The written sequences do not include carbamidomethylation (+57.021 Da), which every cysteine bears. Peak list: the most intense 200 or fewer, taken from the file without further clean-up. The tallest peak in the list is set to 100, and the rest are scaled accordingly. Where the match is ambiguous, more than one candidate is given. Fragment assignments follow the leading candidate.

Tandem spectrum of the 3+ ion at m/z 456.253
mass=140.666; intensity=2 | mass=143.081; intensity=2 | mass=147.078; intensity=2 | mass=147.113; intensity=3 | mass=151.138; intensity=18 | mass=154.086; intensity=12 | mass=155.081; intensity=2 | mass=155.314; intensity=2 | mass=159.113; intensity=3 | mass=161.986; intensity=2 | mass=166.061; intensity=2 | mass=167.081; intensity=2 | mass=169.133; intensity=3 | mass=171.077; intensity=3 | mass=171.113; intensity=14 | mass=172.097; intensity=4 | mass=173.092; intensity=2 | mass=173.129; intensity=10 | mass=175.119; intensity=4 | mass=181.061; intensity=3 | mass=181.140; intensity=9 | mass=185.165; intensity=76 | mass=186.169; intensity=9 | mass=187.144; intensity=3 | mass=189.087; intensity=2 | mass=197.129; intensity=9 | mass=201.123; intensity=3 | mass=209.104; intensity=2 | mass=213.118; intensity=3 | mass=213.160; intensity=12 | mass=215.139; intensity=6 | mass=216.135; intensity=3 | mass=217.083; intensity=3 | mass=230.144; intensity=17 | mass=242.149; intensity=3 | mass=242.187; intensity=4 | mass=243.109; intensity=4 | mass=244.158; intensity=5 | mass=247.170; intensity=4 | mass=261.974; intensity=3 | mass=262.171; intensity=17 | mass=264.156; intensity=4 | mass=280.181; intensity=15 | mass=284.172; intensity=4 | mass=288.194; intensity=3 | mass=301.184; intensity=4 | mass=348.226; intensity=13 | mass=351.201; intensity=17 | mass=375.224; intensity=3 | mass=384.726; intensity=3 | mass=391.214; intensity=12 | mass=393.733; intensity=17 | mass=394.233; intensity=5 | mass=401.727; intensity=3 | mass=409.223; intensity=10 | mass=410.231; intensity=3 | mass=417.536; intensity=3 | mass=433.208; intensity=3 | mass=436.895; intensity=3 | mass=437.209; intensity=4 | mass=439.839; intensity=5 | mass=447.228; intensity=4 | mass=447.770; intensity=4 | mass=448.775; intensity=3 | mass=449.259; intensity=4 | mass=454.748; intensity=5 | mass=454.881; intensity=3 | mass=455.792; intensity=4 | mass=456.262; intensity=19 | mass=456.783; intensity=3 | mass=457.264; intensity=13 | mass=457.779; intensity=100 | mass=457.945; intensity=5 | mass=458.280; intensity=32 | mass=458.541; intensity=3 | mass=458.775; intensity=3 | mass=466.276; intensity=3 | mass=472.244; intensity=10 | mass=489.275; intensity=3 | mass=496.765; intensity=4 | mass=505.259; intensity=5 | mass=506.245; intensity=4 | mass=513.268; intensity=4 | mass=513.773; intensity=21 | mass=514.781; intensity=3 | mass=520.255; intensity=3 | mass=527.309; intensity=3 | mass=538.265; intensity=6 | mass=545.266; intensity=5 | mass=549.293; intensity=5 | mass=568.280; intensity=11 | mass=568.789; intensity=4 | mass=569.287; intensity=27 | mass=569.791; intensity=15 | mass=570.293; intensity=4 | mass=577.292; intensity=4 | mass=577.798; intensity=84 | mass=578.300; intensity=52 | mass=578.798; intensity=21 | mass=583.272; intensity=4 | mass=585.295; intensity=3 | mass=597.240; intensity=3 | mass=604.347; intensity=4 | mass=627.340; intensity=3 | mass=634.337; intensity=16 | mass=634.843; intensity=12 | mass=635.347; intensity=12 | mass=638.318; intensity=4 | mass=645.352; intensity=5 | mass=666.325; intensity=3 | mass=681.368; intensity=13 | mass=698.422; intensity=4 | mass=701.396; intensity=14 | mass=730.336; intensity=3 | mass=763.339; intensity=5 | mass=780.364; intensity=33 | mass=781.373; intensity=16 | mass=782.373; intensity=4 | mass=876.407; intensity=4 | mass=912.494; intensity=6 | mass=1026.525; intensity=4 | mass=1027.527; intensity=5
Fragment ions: 151.138 is y1, 171.113 is int IG, 185.165 is a2, 186.169 is a2 isotope, 213.160 is b2, 242.149 is int IGA, 242.187 is a3, 243.109 is int NQ, 247.170 is int NK(+4.03), 262.171 is y2-H2O, 280.181 is y2, 375.224 is int K(+4.03)NQ, 391.214 is y3-H2O, 409.223 is y3, 410.231 is y3 isotope, 489.275 is int NK(+4.03)NQ, 505.259 is y8-NH3++, 513.773 is y8++, 520.255 is y4-H2O, 538.265 is y4, 549.293 is y9++, 568.789 is y10-H2O++, 569.287 is y10-NH3++, 569.791 is y10-NH3++ isotope, 570.293 is y10-NH3++ 2nd isotope, 577.798 is y10++, 578.300 is y10++ isotope, 578.798 is y10++ 2nd isotope, 634.337 is y11++, 634.843 is y11++ isotope, 635.347 is y11++ 2nd isotope, 666.325 is y5, 763.339 is y6-NH3, 780.364 is y6, 781.373 is y6 isotope, 782.373 is y6 2nd isotope, 912.494 is y7, 1026.525 is y8, 1027.527 is y8 isotope
Rank 1: VIGANK(+4.03)NQEEEK(+4.03)
Probability: 99%
Elemental formula: C56H87[2H]8N17O22
Monoisotopic mass: 1365.7340 Da
Bonds covered: 11 of 11
From protein: Thyroid hormone receptor-associated protein 3 (THRAP3, Q9Y2W1)

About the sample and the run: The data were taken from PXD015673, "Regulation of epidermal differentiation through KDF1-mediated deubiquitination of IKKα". Taxon: Homo sapiens. Recorded for this sample: material: keratinocytes; treatment: calcium shift; time: 24 h after calcium shift; extract: tandem affinity purification (Ni-NTA and anti-HA); silac mix: heavy HA-His6-KDF1 transfected vs light control. Which instrument? Q Exactive.